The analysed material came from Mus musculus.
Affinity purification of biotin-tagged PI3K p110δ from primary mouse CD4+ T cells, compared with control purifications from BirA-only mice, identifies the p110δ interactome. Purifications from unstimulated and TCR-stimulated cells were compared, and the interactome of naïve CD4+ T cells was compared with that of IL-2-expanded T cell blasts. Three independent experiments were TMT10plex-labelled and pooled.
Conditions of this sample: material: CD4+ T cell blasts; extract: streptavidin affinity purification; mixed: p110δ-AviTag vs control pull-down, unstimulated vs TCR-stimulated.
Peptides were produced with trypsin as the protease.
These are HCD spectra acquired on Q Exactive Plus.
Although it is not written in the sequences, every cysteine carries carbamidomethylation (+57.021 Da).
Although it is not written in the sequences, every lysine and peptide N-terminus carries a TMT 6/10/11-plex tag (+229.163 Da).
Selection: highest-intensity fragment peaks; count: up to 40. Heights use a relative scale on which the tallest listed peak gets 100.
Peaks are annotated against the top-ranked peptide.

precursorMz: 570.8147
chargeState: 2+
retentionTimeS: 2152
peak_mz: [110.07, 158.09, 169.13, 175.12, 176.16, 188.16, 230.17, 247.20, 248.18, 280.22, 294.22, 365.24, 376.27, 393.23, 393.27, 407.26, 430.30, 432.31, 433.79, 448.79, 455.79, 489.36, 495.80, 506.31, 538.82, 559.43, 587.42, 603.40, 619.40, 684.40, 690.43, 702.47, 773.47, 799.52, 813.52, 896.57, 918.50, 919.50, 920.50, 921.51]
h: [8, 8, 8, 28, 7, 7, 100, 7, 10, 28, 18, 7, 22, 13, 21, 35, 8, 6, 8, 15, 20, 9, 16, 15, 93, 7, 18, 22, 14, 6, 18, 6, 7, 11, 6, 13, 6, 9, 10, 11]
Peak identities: y1 +R at 175.12 | b1 +Y at 393.23 | b2 +L at 506.31 | b3 +L at 619.40 | b4 +A at 690.43 | y1-NH3 at 158.09 | y6-CH4SO at 684.40 | b5-CH4SO at 773.47 | a1 at 365.24 | parent-CH4SO++ at 538.82 | cleaved tag at 230.17
Assignment: YLLAM[+15.9949]ER, high
Molecular formula: C48[13C]4H86N11[15N]O14S
Monoisotopic mass: 1139.6212 Da
Error: -5.5 ppm
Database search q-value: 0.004
Protein match: Spliceosome associated factor 3, U4/U6 recycling protein (Sart3, Q9JLI8)
Residues: 386-392